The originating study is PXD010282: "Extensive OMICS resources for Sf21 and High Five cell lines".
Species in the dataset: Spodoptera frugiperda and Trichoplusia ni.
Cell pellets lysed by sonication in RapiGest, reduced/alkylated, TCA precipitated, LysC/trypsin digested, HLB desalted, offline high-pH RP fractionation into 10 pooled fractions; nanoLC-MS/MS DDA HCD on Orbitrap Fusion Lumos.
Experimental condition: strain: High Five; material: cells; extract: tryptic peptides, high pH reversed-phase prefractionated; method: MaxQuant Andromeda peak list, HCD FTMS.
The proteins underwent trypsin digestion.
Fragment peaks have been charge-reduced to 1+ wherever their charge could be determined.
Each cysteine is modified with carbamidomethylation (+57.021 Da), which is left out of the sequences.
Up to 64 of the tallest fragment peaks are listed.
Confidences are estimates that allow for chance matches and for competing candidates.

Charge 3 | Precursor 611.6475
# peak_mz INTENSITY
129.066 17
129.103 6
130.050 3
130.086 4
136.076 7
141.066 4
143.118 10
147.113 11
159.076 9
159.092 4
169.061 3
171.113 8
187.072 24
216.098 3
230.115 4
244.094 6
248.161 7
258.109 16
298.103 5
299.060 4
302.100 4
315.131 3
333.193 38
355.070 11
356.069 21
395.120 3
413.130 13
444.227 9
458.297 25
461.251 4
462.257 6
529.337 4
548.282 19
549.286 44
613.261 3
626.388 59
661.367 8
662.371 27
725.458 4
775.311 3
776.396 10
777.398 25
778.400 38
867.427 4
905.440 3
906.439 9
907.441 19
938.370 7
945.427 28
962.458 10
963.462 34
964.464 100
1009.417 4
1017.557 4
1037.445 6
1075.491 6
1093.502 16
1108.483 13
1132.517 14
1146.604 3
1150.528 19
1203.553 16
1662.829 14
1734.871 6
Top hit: VASDADKEEYVPAPITK, 99%
Mods: none
Formula: C81H129N19O29
Theoretical neutral mass: 1831.9204 Da
Cleavages seen: 11 of 16
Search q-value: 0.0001
Organism: Trichoplusia ni
Neutral mass: 1831.921 Da
Peak labels: 147.113 (y1) | 248.161 (y2) | 458.297 (y4) | 529.337 (y5) | 626.388 (y6) | 725.458 (y7) | 1017.557 (y9) | 1146.604 (y10) | 1662.829 (y15) | 867.427 (y16++) | 171.113 (b2) | 945.427 (b9) | 1108.483 (b10) | 129.103 (y1-H2O) | 130.086 (y1-NH3) | 143.118 (a2) | 302.100 (int. DAD) | 136.076 (Y immonium)